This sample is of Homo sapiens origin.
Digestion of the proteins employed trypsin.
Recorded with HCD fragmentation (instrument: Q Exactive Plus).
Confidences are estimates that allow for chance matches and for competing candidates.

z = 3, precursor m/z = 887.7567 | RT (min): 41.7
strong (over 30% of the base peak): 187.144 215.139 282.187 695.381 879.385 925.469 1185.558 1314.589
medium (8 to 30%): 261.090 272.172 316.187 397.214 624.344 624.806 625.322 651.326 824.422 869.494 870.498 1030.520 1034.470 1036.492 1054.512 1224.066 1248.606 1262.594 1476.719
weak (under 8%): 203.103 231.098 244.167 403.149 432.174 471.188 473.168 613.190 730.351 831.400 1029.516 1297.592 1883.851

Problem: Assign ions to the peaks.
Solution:
- y2, 282.187
- y3, 397.214
- y5, 624.344
- y6, 695.381
- y7, 824.422
- y8, 925.469
- y9, 1054.512
- y10, 1185.558
- y11, 1314.589
- y17, 1883.851
- y22²⁺, 1224.066
- b2, 215.139
- b3, 316.187
- b12, 1248.606
- b12²⁺, 624.806
- b14, 1476.719
- y9-H2O, 1036.492
- b14-NH3²⁺, 730.351
- a2, 187.144
- internal ET-CO, 203.103
- internal ET, 231.098
- internal EM, 261.090
- internal TSQD, 432.174
- internal PSGND, 471.188

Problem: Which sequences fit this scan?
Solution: TITSQDK(+4)PSGNDVEMETEANLDTR(+6)
ID confidence: secure

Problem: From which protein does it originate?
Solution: Telomeric repeat-binding factor 1 (TERF1, P54274), residues 271 to 294.

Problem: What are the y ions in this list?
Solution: y2, y3, y5, y6, y7, y8, y9, y10, y11, y17 and y22.

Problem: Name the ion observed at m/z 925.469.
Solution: The signal at m/z 925.469 is annotated y8: the last 8 residues (TEANLDTR), charge 1+.